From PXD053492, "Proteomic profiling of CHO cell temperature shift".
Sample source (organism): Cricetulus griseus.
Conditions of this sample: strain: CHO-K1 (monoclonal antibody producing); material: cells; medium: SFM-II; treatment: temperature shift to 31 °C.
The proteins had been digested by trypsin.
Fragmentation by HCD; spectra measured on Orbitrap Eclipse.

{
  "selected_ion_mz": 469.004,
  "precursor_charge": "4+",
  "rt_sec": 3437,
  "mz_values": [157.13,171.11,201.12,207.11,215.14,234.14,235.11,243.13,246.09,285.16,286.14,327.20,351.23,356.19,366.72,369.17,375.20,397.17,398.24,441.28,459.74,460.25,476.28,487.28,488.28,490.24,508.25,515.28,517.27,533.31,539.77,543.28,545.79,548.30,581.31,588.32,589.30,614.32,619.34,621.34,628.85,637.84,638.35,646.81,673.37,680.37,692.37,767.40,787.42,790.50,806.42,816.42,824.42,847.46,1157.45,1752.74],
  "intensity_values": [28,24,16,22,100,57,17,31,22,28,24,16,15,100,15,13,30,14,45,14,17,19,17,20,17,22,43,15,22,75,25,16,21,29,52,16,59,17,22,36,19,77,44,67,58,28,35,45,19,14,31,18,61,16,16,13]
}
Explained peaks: 234.14 -> y2 +SK | 548.30 -> y5 +AKD | 619.34 -> y6 +A | 366.72 -> y7^2 +L | 847.46 -> y8 +D | 488.28 -> y9^2 +K | 545.79 -> y10^2 +D | 581.31 -> y11^2 +A | 637.84 -> y12^2 +L | 673.37 -> y13^2 +A | 787.42 -> y15^2 +DL | 243.13 -> b2 +LE | 628.85 -> y12-18^2 | 397.17 -> b4-18 | 215.14 -> a2 | 286.14 -> internal GDL
Suggested sequence: LEGDLALADKDLAAKDSK
Probability: 0.99
Could also be: none
Mods: none; Calculated monoisotopic mass: 1871.9840 Da; Cleavages seen: 12 of 17; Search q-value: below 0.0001; Taxon: Cricetulus griseus; Residues the ladder does not order: L1-E2, D4-L5, A14-D16, S17-K18
Probable co-eluting peptide: LGSFGSITR, 2+, precursor 469.26. Ions: 171.11 -> b2 | 476.28 -> y4 | 533.31 -> y5 | 680.37 -> y6 | 767.40 -> y7 | 824.42 -> y8